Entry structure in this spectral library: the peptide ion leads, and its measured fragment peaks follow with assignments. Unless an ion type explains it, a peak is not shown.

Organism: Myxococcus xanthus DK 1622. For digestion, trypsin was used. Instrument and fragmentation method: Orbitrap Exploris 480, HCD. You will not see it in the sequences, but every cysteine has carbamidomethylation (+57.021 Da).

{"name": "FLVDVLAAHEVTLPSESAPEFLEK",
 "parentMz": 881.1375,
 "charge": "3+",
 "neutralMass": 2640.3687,
 "ms2": [[261.160,0.40,"b2"],[276.157,0.16,"y2"],[296.125,0.09,"int PSE-H2O"],[314.136,0.08,"int PSE"],[472.202,0.09,"int PSESA"],[475.257,0.14,"b4"],[617.304,1.00,"y11++"],[639.352,0.19,"b12-H2O++"],[673.846,0.08,"y12++"],[762.402,0.63,"y6"],[920.473,0.27,"y8"],[1049.532,0.20,"y9"],[1095.575,0.13,"b10"],[1136.553,0.30,"y10"],[1141.587,0.08,"y21++"],[1191.112,0.12,"y22++"],[1194.655,0.21,"b11"],[1215.586,0.09,"y11-H2O"],[1233.602,1.00,"y11"],[1277.696,0.36,"b12-H2O"],[1295.695,0.26,"b12"],[1390.781,0.28,"b13-H2O"],[1408.778,0.27,"b13"]]}
Posterior probability: 90%

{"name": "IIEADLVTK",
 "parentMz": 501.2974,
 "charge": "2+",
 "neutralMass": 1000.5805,
 "ms2": [[298.106,0.02,"int EAD-H2O"],[300.155,0.04,"int ADL"],[316.114,0.06,"int EAD"],[328.185,0.01,"int DLV"],[347.229,0.07,"y3"],[356.219,0.02,"b3"],[399.222,0.01,"int ADLV"],[429.198,0.10,"int IEAD"],[444.756,0.03,"y8++"],[460.316,0.07,"y4"],[542.284,0.01,"b5"],[575.340,0.05,"y5"],[646.377,0.21,"y6"],[757.410,0.11,"y7-H2O"],[775.421,1.00,"y7"],[888.505,0.24,"y8"]]}
Posterior probability: 99%

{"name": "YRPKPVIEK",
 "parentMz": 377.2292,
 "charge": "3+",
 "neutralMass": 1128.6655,
 "ms2": [[258.146,0.19,"y2-H2O"],[273.164,0.17,"b4++"],[276.155,0.22,"y2"],[293.185,1.00,"y5++"],[303.143,0.68,"b2-NH3"],[310.212,0.10,"int PVI"],[320.172,0.46,"b2"],[321.690,0.40,"b5++"],[357.227,0.55,"y6++"],[371.227,0.32,"b6++"],[382.259,0.25,"int RPK"],[389.240,0.54,"y3"],[399.219,0.05,"b3-H2O"],[400.203,0.07,"b3-NH3"],[405.760,0.09,"y7++"],[417.227,0.08,"b3"],[427.767,0.13,"b7++"],[488.308,0.36,"y4"],[545.321,0.78,"b4"],[585.364,0.40,"y5"],[741.444,0.10,"b6"]]}
Posterior probability: 99%

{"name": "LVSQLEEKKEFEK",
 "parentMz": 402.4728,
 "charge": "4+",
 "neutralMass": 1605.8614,
 "ms2": [[258.145,0.07,"y2-H2O"],[276.158,0.04,"y2"],[329.181,0.08,"int SQL"],[340.686,0.04,"y5++"],[396.218,0.08,"y6-NH3++"],[404.734,0.10,"y6++"],[423.229,0.10,"y3"],[428.253,0.06,"b4"],[460.247,0.17,"y7-H2O++"],[465.577,0.29,"y11+++"],[469.254,0.13,"y7++"],[498.602,0.07,"y12+++"],[524.768,0.27,"y8-H2O++"],[533.776,0.14,"y8++"],[552.262,0.10,"y4"],[581.313,0.10,"y9-H2O++"],[581.806,0.06,"y9-NH3++"],[590.316,1.00,"y9++"],[645.338,0.12,"y10-H2O++"],[645.834,0.43,"y10-NH3++"],[654.348,0.13,"y10++"],[662.348,0.05,"y5-H2O"],[680.359,0.17,"y5"],[688.858,0.04,"y11-H2O++"],[697.863,0.68,"y11++"],[808.459,0.08,"y6"],[937.495,0.11,"y7"],[1066.546,0.08,"y8"],[1179.635,0.05,"y9"]]}
Posterior probability: 99%